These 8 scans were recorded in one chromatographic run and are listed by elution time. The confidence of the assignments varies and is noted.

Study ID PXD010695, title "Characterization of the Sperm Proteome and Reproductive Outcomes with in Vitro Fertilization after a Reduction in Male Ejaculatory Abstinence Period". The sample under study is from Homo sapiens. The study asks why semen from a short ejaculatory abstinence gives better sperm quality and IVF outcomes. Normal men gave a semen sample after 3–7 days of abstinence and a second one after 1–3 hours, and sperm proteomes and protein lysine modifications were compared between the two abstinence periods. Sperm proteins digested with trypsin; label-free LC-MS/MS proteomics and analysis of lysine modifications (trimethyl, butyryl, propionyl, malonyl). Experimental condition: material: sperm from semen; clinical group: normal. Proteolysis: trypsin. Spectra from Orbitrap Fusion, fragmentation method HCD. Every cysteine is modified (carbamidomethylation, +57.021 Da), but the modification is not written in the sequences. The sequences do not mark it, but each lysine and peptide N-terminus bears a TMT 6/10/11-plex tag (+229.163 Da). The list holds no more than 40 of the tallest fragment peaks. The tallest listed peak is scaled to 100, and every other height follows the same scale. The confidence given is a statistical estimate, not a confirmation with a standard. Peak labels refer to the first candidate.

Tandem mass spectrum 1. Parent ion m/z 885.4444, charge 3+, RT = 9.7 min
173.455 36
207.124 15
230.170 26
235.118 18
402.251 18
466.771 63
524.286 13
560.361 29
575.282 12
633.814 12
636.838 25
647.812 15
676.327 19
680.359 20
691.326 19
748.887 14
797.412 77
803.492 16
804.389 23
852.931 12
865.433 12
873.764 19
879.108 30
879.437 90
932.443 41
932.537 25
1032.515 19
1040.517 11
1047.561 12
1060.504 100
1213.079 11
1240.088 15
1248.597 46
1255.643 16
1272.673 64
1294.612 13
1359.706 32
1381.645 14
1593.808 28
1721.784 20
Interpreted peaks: 560.361 -> y3 +PSK | 803.492 -> y5 +SR | 402.251 -> y5++ | 932.537 -> y6 +E | 466.771 -> y6++ | 1047.561 -> y7 +N(deam) | 524.286 -> y7++ | 1272.673 -> y9 +PQ | 636.838 -> y9++ | 1359.706 -> y10 +S | 680.359 -> y10++ | 748.887 -> y11++ +H | 1593.808 -> y12 +P | 797.412 -> y12++ | 575.282 -> b3 +GCQ | 676.327 -> b4 +T | 804.389 -> b5 +Q | 932.443 -> b6 +Q | 1060.504 -> b7 +Q | 1294.612 -> b9 +PH | 647.812 -> b9++ | 1381.645 -> b10 +S | 691.326 -> b10++ | 1721.784 -> b13 +PQN(deam) | 1255.643 -> y9-NH3 | 852.931 -> y13-NH3++ | 1032.515 -> a7 | 879.108 -> precursor-H2O+++ | 879.437 -> precursor-NH3+++ | 207.124 -> PH-CO internal | 235.118 -> PH internal | 230.170 -> cleaved tag
Best match: GCQTQQQPHSPQN(deam)ESRPSK with an M+1 precursor (fairly high)
Elemental formula: C103[13C]8H179N33[15N]2O38S
Order not shown by the fragments: G1-Q3, P11-Q12, S15-R16, P17-K19

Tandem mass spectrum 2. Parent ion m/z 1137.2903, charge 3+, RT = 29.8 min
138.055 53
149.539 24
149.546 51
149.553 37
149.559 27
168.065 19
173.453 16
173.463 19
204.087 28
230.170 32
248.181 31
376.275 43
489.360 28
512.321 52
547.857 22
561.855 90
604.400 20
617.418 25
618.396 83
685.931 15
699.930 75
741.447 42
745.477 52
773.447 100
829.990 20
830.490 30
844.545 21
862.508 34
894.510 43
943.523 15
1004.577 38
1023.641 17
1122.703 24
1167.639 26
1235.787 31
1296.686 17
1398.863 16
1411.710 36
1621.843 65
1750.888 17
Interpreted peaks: 376.275 -> y1 +K | 489.360 -> y2 +L | 617.418 -> y3 +Q | 745.477 -> y4 +Q | 844.545 -> y5 +V | 1004.577 -> y6 +C | 1167.639 -> y7 +Y | 1296.686 -> y8 +E | 1411.710 -> y9 +D | 1621.843 -> y11 +PI | 1750.888 -> y12 +E | 1023.641 -> b5 | 512.321 -> b5++ | 1122.703 -> b6 +V | 561.855 -> b6++ | 1235.787 -> b7 +I | 618.396 -> b7++ | 1398.863 -> b8 +Y | 699.930 -> b8++ | 773.447 -> b9++ +M(ox) | 829.990 -> b10++ +I | 894.510 -> b11++ +E | 230.170 -> cleaved tag | 830.490 -> b10++ isotope
Best match: KHGLEVIYM(ox)IEPIDEYCVQQLK with an M+1 precursor (high)
Elemental formula: C146[13C]12H253N32[15N]3O43S2
Order not shown by the fragments: K1-E5, P12-I13

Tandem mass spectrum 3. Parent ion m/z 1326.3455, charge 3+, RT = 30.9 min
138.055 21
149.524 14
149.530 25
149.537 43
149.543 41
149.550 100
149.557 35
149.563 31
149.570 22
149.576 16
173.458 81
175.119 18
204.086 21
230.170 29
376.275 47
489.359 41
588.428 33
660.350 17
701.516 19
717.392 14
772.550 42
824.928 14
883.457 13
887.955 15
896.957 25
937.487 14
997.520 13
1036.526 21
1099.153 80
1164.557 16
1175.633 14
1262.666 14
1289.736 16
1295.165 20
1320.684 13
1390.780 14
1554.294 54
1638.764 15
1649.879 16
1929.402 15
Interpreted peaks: 376.275 -> y1 +K | 489.359 -> y2 +L | 588.428 -> y3 +V | 701.516 -> y4 +L | 772.550 -> y5 +A | 1289.736 -> y9 | 1390.780 -> y10 +T | 1175.633 -> b5 | 1262.666 -> b6 +S | 660.350 -> b7++ +G | 824.928 -> b10++ +LSE | 896.957 -> b12++ +GS | 887.955 -> b12-H2O++ | 937.487 -> b13-H2O++ | 230.170 -> cleaved tag
Best match: KCNQWSGLSEGSVTCSSASTTEDCIALVLK with an M+1 precursor (fairly high)
Elemental formula: C159[13C]12H282N41[15N]3O57S3
Order not shown by the fragments: K1-W5, L8-E10, G11-S12, V13-T20, E22-I25

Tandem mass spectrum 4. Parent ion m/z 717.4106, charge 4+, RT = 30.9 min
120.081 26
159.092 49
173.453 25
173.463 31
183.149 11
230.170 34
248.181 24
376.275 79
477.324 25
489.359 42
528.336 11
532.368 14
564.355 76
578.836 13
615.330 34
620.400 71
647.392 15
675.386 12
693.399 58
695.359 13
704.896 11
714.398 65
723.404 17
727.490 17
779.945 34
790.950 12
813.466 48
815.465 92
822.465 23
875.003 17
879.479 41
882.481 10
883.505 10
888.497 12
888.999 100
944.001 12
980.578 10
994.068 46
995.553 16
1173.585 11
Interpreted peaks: 376.275 -> y1 +K | 477.324 -> y2 +T | 564.355 -> y3 +S | 693.399 -> y4 +E | 879.479 -> y5 +W | 723.404 -> b9++ | 779.945 -> b10++ +L | 815.465 -> b11++ +A | 888.999 -> b12++ +F | 994.068 -> b14++ +PL | 675.386 -> y4-H2O | 714.398 -> b9-H2O++ | 120.081 -> immonium F | 159.092 -> immonium W | 230.170 -> cleaved tag
Best match: VQDQTGKETLAFPLWESTK with an M+1 precursor (high)
Elemental formula: C122[13C]12H212N27[15N]3O38
Order not shown by the fragments: V1-T9, P13-L14

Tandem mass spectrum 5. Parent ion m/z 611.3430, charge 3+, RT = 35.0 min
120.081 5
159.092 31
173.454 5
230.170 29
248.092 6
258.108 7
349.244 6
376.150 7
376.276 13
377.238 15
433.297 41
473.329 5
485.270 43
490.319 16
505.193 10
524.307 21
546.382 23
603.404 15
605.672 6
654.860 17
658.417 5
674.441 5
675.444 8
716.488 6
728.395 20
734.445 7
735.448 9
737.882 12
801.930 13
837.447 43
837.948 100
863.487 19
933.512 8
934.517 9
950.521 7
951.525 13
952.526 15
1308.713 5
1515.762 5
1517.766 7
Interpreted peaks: none
Best match: no reliable match

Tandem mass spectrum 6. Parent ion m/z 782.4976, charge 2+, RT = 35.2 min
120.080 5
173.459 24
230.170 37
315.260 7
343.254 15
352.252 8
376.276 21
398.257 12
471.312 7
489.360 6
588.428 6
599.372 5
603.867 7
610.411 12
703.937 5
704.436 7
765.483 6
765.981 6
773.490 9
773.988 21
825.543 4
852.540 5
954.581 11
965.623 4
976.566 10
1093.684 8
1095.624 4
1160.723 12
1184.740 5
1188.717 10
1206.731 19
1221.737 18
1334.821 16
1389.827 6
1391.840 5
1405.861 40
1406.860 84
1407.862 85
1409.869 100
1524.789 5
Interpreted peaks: 376.276 -> y1 +K | 489.360 -> y2 +L | 588.428 -> y3 +V | 852.540 -> y5 +IE(na) | 965.623 -> y6 +L | 1093.684 -> y7 +Q | 1221.737 -> y8 +Q | 343.254 -> b1 +L | 471.312 -> b2 +Q | 599.372 -> b3 +Q | 825.543 -> b5 +LI | 976.566 -> b6 +E(na) | 1188.717 -> b8 +VL | 315.260 -> a1 | 1160.723 -> a8 | 773.490 -> precursor-H2O++ | 773.988 -> precursor-NH3++ | 230.170 -> cleaved tag
Best match: LQQLIEVLK with a sodium ion in place of a proton (+21.982 Da) (unlocalised) (fairly high)

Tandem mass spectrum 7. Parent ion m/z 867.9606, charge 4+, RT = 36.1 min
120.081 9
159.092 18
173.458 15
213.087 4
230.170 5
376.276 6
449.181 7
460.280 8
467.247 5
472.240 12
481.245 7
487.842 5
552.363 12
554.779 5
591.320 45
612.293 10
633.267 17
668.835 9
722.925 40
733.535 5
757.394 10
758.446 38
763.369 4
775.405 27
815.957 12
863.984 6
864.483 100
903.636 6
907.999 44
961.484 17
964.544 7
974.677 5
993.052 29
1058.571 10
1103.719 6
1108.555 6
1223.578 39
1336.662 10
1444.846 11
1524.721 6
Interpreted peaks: 376.276 -> y1 +K | 733.535 -> y2 +K | 903.636 -> y4 +GI | 974.677 -> y5 +A | 487.842 -> y5++ | 1103.719 -> y6 +E | 552.363 -> y6++ | 1444.846 -> y9 +PED | 722.925 -> y9++ | 758.446 -> y10++ +A | 815.957 -> y11++ +D | 864.483 -> y12++ +P | 907.999 -> y13++ +S | 964.544 -> y14++ +L | 993.052 -> y15++ +G | 460.280 -> b2 +MV | 591.320 -> b3 +M | 775.405 -> b5 +PS | 961.484 -> b6 +W | 1108.555 -> b7 +F | 1223.578 -> b8 +D | 1336.662 -> b9 +L | 757.394 -> b5-H2O | 213.087 -> PD internal | 449.181 -> WFD internal | 633.267 -> PSWFD internal | 120.081 -> immonium F | 159.092 -> immonium W | 230.170 -> cleaved tag
Best match: MVMPSWFDLM(ox)GLSPDAPEDEAGIKK with an M+1 precursor (fairly high)
Elemental formula: C147[13C]12H250N31[15N]3O45S3
Order not shown by the fragments: M1-V2, P4-S5, P17-D19, G22-I23

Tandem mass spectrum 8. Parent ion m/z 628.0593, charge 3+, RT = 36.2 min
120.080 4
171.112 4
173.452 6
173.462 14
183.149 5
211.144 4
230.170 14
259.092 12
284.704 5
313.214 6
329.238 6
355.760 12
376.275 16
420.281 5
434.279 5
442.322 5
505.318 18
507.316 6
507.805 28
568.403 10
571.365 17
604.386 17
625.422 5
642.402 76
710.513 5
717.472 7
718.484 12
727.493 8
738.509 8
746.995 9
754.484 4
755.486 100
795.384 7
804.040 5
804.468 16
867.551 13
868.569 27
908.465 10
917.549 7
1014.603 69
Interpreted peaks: 804.468 -> y5 | 917.549 -> y6 +L | 1014.603 -> y7 +P | 507.805 -> y7++ | 329.238 -> b1 +V | 442.322 -> b2 +L | 571.365 -> b3 +E | 642.402 -> b4 +A | 755.486 -> b5 +L | 868.569 -> b6 +L | 718.484 -> b9++ +PLK | 746.995 -> b10++ +G | 259.092 -> y2-H2O | 727.493 -> a5 | 171.112 -> GL internal | 183.149 -> LP-CO internal | 211.144 -> LP internal | 568.403 -> PLK internal | 625.422 -> PLKG internal | 738.509 -> PLKGL internal | 867.551 -> PLKGLE internal | 230.170 -> cleaved tag
Best match: VLEALLPLKGLEE (high)
Elemental formula: C82[13C]8H154N16[15N]2O24
Error: -1.7 ppm
Order not shown by the fragments: L11-E13